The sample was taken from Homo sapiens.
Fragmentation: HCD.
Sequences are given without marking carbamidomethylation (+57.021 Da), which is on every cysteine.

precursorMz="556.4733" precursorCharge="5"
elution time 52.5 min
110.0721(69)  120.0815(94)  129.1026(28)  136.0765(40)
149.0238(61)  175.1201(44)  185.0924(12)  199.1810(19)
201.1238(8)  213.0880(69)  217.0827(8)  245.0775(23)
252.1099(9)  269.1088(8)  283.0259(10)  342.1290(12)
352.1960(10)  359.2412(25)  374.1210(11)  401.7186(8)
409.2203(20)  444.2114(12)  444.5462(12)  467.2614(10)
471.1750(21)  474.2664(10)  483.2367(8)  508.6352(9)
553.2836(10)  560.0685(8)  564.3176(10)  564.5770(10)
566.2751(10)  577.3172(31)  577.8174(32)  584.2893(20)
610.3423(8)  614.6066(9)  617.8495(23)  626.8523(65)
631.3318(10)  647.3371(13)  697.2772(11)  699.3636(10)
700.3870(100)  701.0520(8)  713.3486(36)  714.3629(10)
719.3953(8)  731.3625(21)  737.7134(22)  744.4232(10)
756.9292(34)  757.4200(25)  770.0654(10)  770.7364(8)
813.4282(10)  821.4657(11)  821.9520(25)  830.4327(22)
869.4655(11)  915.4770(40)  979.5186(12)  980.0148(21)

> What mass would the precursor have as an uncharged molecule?
The value is 2777.330 Da, the product of (m/z − 1.00728) and 5.

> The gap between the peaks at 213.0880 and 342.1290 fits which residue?
The gap comes to 129.0410. The residue that fits is glutamate (E), residue mass 129.0426.

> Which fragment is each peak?
700.3870 = y11^2 | 120.0815 = imm(F) | 110.0721 = imm(H) | 213.0880 = b2 | 626.8523 = y10^2 | 175.1201 = y1 | 915.4770 = y15^2 | 756.9292 = y12^2 | 577.8174 = y9^2 M+1 | 577.3172 = y9^2 | 359.2412 = y3 | 245.0775 = int. DE | 617.8495 = y10-18^2 | 471.1750 = b4 | 980.0148 = y16^2 M+1 | 185.0924 = a2 | 342.1290 = b3 | 979.5186 = y16^2 | 869.4655 = y7 | 374.1210 = int. DEE | 770.0654 = y20^3 | 467.2614 = y11^3 | 252.1099 = int. GGH | 217.0827 = int. DE-28

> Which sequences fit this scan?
{"PDEEVGGHQGMELFVQRPEFHALR": 0.90}